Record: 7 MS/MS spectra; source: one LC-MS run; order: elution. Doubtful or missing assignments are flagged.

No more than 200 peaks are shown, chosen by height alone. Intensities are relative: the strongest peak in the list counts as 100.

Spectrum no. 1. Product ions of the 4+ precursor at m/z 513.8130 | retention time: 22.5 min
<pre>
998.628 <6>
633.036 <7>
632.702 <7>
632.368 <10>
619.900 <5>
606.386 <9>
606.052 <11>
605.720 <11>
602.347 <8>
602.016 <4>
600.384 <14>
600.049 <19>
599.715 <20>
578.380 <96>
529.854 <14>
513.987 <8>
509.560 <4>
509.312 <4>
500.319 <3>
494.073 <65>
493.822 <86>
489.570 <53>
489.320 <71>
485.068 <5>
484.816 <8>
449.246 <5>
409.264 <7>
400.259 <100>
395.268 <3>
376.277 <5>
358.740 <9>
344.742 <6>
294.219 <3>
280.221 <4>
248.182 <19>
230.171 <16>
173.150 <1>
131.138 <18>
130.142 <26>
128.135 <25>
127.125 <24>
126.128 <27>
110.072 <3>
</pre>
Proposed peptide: [TMT6plex]-K[TMT6plex]ET[Phospho]PPK[TMT6plex]EVK[TMT6plex]
P(correct): 99%
Fragment assignments: 400.26 b3-H3PO4^2+; 578.38 y6^2+; 489.32 prec-H3PO4^4+; 489.57 prec-H3PO4^4+ isotope; 126.13 reporter; 130.14 reporter; 128.14 reporter; 127.13 reporter; 131.14 reporter; 230.17 intact tag; 529.85 y5^2+; 358.74 b2^2+; 449.25 b3^2+; 376.28 y1; 619.90 y7-H3PO4^2+; 509.56 prec-NH3^4+; 509.31 prec-H2O^4+; 294.22 b1^2+

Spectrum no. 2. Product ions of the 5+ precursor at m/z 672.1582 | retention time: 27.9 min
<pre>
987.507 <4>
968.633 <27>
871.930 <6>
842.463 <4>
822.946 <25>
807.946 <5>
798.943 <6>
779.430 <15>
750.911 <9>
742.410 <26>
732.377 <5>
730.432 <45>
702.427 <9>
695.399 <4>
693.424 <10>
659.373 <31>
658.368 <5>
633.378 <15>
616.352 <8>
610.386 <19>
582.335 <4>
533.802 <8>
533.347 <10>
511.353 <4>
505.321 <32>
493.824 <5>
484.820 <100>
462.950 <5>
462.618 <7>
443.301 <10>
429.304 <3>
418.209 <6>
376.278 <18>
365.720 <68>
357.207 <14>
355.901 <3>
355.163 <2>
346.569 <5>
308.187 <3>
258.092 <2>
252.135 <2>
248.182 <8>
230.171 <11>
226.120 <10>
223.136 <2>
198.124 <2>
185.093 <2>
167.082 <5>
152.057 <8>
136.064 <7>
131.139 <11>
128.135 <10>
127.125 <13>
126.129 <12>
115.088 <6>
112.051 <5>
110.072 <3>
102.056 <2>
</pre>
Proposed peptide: [TMT6plex]-VK[TMT6plex]AQT[Phospho]PPGPSLSGSK[TMT6plex]S[Phospho]PC[Carbamidomethyl]PQEK[TMT6plex]
P(correct): 70%
Next best: [TMT6plex]-VK[TMT6plex]AQT[Phospho]PPGPSLSGS[Phospho]K[TMT6plex]SPC[Carbamidomethyl]PQEK[TMT6plex] 25%
The peaks do not settle the modification site.
Fragment assignments for the first candidate: 484.82 b5-H3PO4^2+; 365.72 y4^2+; 730.43 y4; 505.32 y2; 659.37 b8^2+; 968.63 b5-H3PO4; 742.41 b10-H2O^2+; 822.95 y11-H3PO4^2+; 610.39 b8-H3PO4^2+; 376.28 y1; 779.43 y10-H3PO4^2+; 633.38 y3; 357.21 y4-NH3^2+; 127.13 reporter; 126.13 reporter; 230.17 intact tag; 131.14 reporter; 128.14 reporter; 533.35 b6-H3PO4^2+; 443.30 b4^2+; 226.12 int. PQ; 750.91 y9-H3PO4^2+; 702.43 b10-H3PO4^2+; 616.35 y3-NH3; 871.93 y11^2+; 167.08 int. PS-H2O; 582.34 b6^2+; 842.46 b12-H2O^2+; 308.19 y3-H2O^2+; 429.30 int. K[TMT6plex]A; 252.14 int. PPG; 355.16 int. PQE; 258.09 int. PC[Carbamidomethyl]; 198.12 int. PQ-CO; 185.09 int. PS; 102.06 E immonium

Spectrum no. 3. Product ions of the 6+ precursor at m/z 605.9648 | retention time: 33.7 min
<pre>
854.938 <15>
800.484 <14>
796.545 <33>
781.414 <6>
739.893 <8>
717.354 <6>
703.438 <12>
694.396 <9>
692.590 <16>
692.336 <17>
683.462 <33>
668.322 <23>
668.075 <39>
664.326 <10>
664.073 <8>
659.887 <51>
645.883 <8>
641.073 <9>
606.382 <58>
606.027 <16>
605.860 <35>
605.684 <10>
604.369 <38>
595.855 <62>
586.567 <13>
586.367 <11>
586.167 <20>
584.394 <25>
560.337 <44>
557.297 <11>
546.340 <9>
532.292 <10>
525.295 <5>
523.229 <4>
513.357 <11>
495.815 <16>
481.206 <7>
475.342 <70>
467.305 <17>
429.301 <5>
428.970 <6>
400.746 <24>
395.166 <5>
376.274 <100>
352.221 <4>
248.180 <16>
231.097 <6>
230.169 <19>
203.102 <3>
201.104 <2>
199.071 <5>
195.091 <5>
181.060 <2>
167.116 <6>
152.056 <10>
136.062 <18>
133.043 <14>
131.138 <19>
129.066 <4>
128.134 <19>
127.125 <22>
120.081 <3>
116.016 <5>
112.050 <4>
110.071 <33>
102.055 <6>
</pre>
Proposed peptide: [TMT6plex]-LGLAVIHGEAQC[Carbamidomethyl]TELDM[Oxidation]DDGRHS[Phospho]PPMVK[TMT6plex]
P(correct): 90%
Next best: [TMT6plex]-LGLAVIHGEAQC[Carbamidomethyl]T[Phospho]ELDM[Oxidation]DDGRHSPPMVK[TMT6plex] 10%
The peaks do not settle the modification site.
Fragment assignments for the first candidate: 376.27 y1; 475.34 y2; 595.86 b10^2+; 659.89 b11^2+; 560.34 b9^2+; 796.55 b6; 683.46 b5; 110.07 H immonium; 584.39 b4; 400.75 y5^2+; 127.13 reporter; 230.17 intact tag; 131.14 reporter; 128.13 reporter; 467.31 b7^2+; 495.82 b8^2+; 854.94 b14^2+; 800.48 y5; 133.04 C(cam) immonium; 703.44 y4; 513.36 b3; 739.89 b12^2+; 781.41 b13-H2O^2+; 102.06 E immonium; 231.10 int. TE; 395.17 int. HGEA; 352.22 y4^2+; 203.10 int. TE-CO

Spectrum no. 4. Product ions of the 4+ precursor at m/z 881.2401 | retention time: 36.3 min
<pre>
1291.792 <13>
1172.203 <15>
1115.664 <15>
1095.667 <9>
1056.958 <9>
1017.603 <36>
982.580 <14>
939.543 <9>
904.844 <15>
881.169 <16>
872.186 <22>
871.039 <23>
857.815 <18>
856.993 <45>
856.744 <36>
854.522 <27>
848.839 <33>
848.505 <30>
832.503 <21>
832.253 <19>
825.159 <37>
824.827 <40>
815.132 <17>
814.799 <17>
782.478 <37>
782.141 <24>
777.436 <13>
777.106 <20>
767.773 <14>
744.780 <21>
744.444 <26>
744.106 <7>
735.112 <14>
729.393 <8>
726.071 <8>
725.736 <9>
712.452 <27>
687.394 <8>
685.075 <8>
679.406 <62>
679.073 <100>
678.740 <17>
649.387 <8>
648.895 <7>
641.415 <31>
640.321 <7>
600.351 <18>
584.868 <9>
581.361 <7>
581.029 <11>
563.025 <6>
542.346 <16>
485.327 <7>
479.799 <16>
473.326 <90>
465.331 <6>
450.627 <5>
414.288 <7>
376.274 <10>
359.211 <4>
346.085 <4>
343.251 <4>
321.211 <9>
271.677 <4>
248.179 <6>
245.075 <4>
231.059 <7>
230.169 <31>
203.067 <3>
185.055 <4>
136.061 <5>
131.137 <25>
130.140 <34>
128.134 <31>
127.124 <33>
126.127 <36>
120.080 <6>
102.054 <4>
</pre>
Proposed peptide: [TMT6plex]-ELEK[TMT6plex]PIQSK[TMT6plex]PQS[Phospho]PVIQAAAVS[Phospho]PK[TMT6plex]
P(correct): 98%
Fragment assignments: 473.33 y2; 856.99 prec-H3PO4^4+ isotope; 856.74 prec-H3PO4^4+; 126.13 reporter; 130.14 reporter; 127.12 reporter; 230.17 intact tag; 641.42 y4-H3PO4; 128.13 reporter; 712.45 y5-H3PO4; 854.52 y7-H3PO4; 131.14 reporter; 871.04 b9^2+; 777.11 b14^3+; 815.13 b15^3+ isotope; 814.80 b15^3+; 542.35 y3-H3PO4; 479.80 b4^2+; 904.84 b18^3+; 982.58 y8-H3PO4; 1291.79 y11-H3PO4; 777.44 b14^3+ isotope; 581.03 b9^3+; 376.27 y1; 321.21 y4-H3PO4^2+; 1095.67 y9-H3PO4; 584.87 b6^2+; 640.32 y3; 648.90 b7^2+; 581.36 b9^3+ isotope; 271.68 y3-H3PO4^2+; 359.21 b1; 102.05 E immonium

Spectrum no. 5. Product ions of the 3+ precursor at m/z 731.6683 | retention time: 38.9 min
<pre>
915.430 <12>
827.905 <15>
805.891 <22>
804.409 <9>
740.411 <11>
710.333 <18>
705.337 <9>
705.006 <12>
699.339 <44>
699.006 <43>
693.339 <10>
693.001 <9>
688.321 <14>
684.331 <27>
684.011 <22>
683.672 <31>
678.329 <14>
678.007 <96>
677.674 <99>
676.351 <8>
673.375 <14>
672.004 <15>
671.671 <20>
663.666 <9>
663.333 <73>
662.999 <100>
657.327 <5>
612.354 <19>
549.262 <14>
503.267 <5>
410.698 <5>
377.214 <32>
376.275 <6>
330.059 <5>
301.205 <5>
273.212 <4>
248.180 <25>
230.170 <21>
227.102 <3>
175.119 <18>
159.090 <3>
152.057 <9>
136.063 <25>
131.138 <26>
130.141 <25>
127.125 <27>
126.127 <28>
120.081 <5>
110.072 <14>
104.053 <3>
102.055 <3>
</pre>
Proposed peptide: [TMT6plex]-AM[Oxidation]LDQLMGTS[Phospho]RDGDTTR
P(correct): 70%
Next best: [TMT6plex]-AM[Oxidation]LDQLMGT[Phospho]SRDGDTTR 20%
The peaks do not settle the modification site.
Fragment assignments for the first candidate: 699.34 prec-H3PO4^3+ isotope; 699.01 prec-H3PO4^3+; 377.21 y3; 126.13 reporter; 127.13 reporter; 131.14 reporter; 130.14 reporter; 230.17 intact tag; 612.35 b4-CH4SO; 710.33 y13-H3PO4^2+; 175.12 y1; 549.26 y5; 740.41 b5-CH4SO; 804.41 b5; 676.35 b4; 410.70 y7^2+; 301.21 b1; 273.21 a1; 104.05 M immonium

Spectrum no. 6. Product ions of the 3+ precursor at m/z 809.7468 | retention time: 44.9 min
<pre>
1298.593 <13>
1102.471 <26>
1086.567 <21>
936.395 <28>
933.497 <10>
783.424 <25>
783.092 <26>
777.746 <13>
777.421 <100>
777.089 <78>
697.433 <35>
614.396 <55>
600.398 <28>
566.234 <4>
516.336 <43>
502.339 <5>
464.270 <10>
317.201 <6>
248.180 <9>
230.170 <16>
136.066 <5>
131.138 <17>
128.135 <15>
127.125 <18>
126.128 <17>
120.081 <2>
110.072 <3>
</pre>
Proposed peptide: [TMT6plex]-SFPIK[TMT6plex]PVPS[Phospho]PSWSGSC[Carbamidomethyl]R
P(correct): 90%
Fragment assignments: 777.42 prec-H3PO4^3+ isotope; 777.09 prec-H3PO4^3+; 614.40 b7^2+; 516.34 b5^2+; 697.43 b9-H3PO4^2+; 936.40 y8; 1102.47 y10-H3PO4; 127.13 reporter; 131.14 reporter; 126.13 reporter; 230.17 intact tag; 128.14 reporter; 1298.59 y12-H3PO4; 933.50 y15-H3PO4^2+; 464.27 b2; 317.20 b1; 566.23 y5; 120.08 F immonium

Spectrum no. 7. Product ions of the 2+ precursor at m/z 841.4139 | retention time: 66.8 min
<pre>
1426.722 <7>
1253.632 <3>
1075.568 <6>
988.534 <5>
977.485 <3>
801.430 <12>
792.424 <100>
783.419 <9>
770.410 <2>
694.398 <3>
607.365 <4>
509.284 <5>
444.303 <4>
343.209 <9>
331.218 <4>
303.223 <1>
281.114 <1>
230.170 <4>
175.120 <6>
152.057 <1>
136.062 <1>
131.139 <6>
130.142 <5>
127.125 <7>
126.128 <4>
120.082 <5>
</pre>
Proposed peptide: [TMT6plex]-TLYSFFSPS[Phospho]PAR
P(correct): 98%
Fragment assignments: 792.42 prec-H3PO4^2+; 343.21 y3; 127.13 reporter; 1075.57 b7; 131.14 reporter; 175.12 y1; 988.53 b6; 130.14 reporter; 509.28 y5-H3PO4; 120.08 F immonium; 331.22 b1; 230.17 intact tag; 126.13 reporter; 444.30 b2; 607.37 b3; 694.40 b4; 1253.63 y11-H3PO4; 977.49 y9-H3PO4; 303.22 a1

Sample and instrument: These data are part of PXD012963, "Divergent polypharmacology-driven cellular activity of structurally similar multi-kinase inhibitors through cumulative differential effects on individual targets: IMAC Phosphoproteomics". Material from Homo sapiens was analysed. The study compares two structurally related multi-kinase inhibitors, foretinib and cabozantinib, in lung cancer cells to explain their different anticancer activity. This dataset holds IMAC phosphoproteomics of H1155 cells treated with either drug or DMSO in duplicate, with all six samples combined in one TMT 6-plex pool and split into fractions. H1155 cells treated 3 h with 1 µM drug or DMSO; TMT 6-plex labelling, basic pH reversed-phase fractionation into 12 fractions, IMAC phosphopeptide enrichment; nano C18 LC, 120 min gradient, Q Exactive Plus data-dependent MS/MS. Experimental condition: strain: NCI-H1155; material: cells; health: lung cancer cell line; dose: 1 µM; time: 3 h; extract: IMAC phosphopeptide enrichment; tmt channels: DMSO vehicle, foretinib, cabozantinib (duplicates each). Digestion was done with trypsin.